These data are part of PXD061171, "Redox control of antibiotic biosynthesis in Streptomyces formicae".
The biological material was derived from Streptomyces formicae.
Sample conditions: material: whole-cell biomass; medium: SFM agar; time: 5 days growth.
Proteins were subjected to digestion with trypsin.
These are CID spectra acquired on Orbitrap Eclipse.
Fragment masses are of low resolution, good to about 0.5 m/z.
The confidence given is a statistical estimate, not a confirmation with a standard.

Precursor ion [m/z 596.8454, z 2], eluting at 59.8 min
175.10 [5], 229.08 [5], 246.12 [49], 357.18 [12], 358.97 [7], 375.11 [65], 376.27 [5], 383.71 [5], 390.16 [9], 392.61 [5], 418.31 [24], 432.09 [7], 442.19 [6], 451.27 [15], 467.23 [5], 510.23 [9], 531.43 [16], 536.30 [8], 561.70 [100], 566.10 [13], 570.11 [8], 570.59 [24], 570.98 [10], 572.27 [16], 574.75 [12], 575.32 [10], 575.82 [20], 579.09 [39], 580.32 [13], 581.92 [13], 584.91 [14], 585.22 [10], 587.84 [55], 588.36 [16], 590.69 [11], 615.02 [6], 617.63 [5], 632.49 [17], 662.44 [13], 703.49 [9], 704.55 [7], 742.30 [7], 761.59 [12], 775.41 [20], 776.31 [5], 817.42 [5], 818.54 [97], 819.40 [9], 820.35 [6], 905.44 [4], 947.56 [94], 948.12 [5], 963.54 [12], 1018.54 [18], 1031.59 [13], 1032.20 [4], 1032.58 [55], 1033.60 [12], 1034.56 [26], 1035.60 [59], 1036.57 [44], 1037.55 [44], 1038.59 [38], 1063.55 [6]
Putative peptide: [TMTpro]-LLTADEAR (confidence 0.99)
PTMs: a TMTpro tag on the N-terminus; Precursor error: -1.8 ppm; Measured neutral mass: 1191.676 Da; Residues whose order the peaks leave open: none
Assigned peaks:
* 175.10 = y1
* 229.08 = y2-NH3
* 246.12 = y2
* 357.18 = y3-H2O
* 375.11 = y3
* 376.27 = y3 isotope
* 418.31 = b1
* 531.43 = b2
* 587.84 = parent-H2O++
* 632.49 = b3
* 662.44 = y6
* 703.49 = b4
* 775.41 = y7
* 776.31 = y7 isotope
* 818.54 = b5
* 819.40 = b5 isotope
* 947.56 = b6
* 1018.54 = b7